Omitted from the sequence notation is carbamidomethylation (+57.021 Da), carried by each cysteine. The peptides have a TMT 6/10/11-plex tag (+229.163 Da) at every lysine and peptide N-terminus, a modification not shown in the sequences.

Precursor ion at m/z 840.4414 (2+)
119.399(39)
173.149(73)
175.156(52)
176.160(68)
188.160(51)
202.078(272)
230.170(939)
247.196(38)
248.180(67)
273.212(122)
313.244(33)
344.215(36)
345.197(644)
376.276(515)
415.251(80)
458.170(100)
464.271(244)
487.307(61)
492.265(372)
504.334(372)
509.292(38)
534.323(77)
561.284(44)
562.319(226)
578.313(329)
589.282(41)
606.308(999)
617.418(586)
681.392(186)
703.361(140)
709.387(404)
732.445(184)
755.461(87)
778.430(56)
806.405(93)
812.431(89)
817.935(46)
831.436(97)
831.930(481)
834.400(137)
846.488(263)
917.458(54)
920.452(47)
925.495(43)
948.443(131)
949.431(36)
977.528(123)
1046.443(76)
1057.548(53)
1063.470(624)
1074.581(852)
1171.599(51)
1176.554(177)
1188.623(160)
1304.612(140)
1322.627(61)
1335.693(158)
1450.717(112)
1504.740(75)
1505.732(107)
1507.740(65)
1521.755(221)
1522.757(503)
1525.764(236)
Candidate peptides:
  DFNPMNDIQK | secure, 99%
Elemental formula: C68[13C]8H120N16[15N]2O22S | Calculated mass: 1678.8754 Da | Mass error: -4.3 ppm | Matched intensity: 71% | Backbone bonds with an ion: 9 of 9 | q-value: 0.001 | Neutral mass: 1678.868 Da
Ions assigned: 230.170 -> cleaved tag; 345.197 -> b1; 376.276 -> y1; 458.170 -> internal PMND; 464.271 -> a2; 487.307 -> y2-NH3; 492.265 -> b2; 504.334 -> y2; 578.313 -> a3; 589.282 -> b3-NH3; 606.308 -> b3; 617.418 -> y3; 703.361 -> b4; 732.445 -> y4; 806.405 -> a5; 831.436 -> precursor-H2O++; 831.930 -> precursor-NH3++; 834.400 -> b5; 846.488 -> y5; 920.452 -> a6; 948.443 -> b6; 977.528 -> y6; 1046.443 -> b7-NH3; 1057.548 -> y7-NH3; 1063.470 -> b7; 1074.581 -> y7; 1171.599 -> y8-NH3; 1176.554 -> b8; 1188.623 -> y8; 1304.612 -> b9; 1335.693 -> y9

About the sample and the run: The sample was prepared from Chryseobacterium sp. P567. Peptides were produced with trypsin as the protease. The instrument was Orbitrap Exploris 480, and the fragmentation method was HCD.